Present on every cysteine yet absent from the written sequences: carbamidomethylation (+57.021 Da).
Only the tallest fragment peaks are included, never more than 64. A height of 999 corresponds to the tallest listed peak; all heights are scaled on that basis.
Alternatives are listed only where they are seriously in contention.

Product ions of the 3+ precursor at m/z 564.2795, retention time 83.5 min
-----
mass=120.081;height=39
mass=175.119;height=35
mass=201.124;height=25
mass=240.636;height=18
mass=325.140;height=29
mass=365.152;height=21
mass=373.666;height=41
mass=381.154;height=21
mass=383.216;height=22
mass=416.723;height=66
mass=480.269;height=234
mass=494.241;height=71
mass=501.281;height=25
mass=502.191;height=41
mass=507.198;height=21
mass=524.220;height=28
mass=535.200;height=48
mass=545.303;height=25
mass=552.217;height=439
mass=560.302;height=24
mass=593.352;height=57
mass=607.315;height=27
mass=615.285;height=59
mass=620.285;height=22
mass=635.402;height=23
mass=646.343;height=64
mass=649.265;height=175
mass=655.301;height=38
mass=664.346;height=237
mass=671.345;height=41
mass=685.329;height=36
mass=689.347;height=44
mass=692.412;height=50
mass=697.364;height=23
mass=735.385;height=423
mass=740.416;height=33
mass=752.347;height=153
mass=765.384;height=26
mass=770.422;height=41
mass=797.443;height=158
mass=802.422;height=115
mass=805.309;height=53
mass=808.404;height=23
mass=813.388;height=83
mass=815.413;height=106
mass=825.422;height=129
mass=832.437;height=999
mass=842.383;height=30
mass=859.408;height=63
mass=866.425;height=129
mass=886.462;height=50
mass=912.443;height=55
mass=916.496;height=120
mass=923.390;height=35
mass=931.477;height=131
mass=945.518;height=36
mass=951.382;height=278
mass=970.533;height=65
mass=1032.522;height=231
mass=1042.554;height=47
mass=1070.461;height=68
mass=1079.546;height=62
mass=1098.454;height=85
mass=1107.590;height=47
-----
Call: DHQGNPPLPAGLTMSR
How sure: fairly high
Mods: none
Formula: C71H115N23O23S
Calculated monoisotopic mass: 1689.8257 Da
Precursor error: -5.3 ppm
Explained intensity: 48%
Cleavages seen: 9 of 15
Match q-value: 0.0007
From protein: Eukaryotic translation initiation factor 3 subunit E (BN1205_020770, B6KDN0)
Position in protein: 274-289
Precursor neutral mass: 1689.817 Da
Fragment matches:
-----
mass=120.081;height=39 = n/a
mass=175.119;height=35 = y1
mass=201.124;height=25 = n/a
mass=240.636;height=18 = n/a
mass=325.140;height=29 = b6++
mass=365.152;height=21 = b7-NH3++
mass=373.666;height=41 = b7++
mass=381.154;height=21 = b3
mass=383.216;height=22 = n/a
mass=416.723;height=66 = y8++
mass=480.269;height=234 = n/a
mass=494.241;height=71 = y4
mass=501.281;height=25 = n/a
mass=502.191;height=41 = n/a
mass=507.198;height=21 = n/a
mass=524.220;height=28 = a5
mass=535.200;height=48 = n/a
mass=545.303;height=25 = n/a
mass=552.217;height=439 = b5
mass=560.302;height=24 = n/a
mass=593.352;height=57 = n/a
mass=607.315;height=27 = n/a
mass=615.285;height=59 = n/a
mass=620.285;height=22 = n/a
mass=635.402;height=23 = n/a
mass=646.343;height=64 = y6-H2O
mass=649.265;height=175 = b6
mass=655.301;height=38 = n/a
mass=664.346;height=237 = y6
mass=671.345;height=41 = n/a
mass=685.329;height=36 = n/a
mass=689.347;height=44 = n/a
mass=692.412;height=50 = n/a
mass=697.364;height=23 = n/a
mass=735.385;height=423 = y7
mass=740.416;height=33 = n/a
mass=752.347;height=153 = n/a
mass=765.384;height=26 = n/a
mass=770.422;height=41 = n/a
mass=797.443;height=158 = n/a
mass=802.422;height=115 = n/a
mass=805.309;height=53 = n/a
mass=808.404;height=23 = n/a
mass=813.388;height=83 = n/a
mass=815.413;height=106 = y8-NH3
mass=825.422;height=129 = n/a
mass=832.437;height=999 = y8
mass=842.383;height=30 = b8-NH3
mass=859.408;height=63 = b8
mass=866.425;height=129 = n/a
mass=886.462;height=50 = n/a
mass=912.443;height=55 = n/a
mass=916.496;height=120 = n/a
mass=923.390;height=35 = n/a
mass=931.477;height=131 = n/a
mass=945.518;height=36 = y9
mass=951.382;height=278 = n/a
mass=970.533;height=65 = n/a
mass=1032.522;height=231 = n/a
mass=1042.554;height=47 = n/a
mass=1070.461;height=68 = n/a
mass=1079.546;height=62 = n/a
mass=1098.454;height=85 = n/a
mass=1107.590;height=47 = n/a
-----

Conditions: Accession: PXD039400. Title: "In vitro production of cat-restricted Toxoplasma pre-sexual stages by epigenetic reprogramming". The study covers Homo sapiens and Toxoplasma gondii RH. Sample conditions: strain: RH AP2XII-1 mAID / AP2XI-2 mAID; material: infected human foreskin fibroblast cells; genotype: AP2XII-1 and AP2XI-2 conditional double knockdown (auxin-inducible degron); treatment: indole-3-acetic acid (AP2 depletion); time: 48 h; medium: DMEM with 10% fetal bovine serum. Digestion enzyme: trypsin. For these measurements the instrument was Q Exactive HF.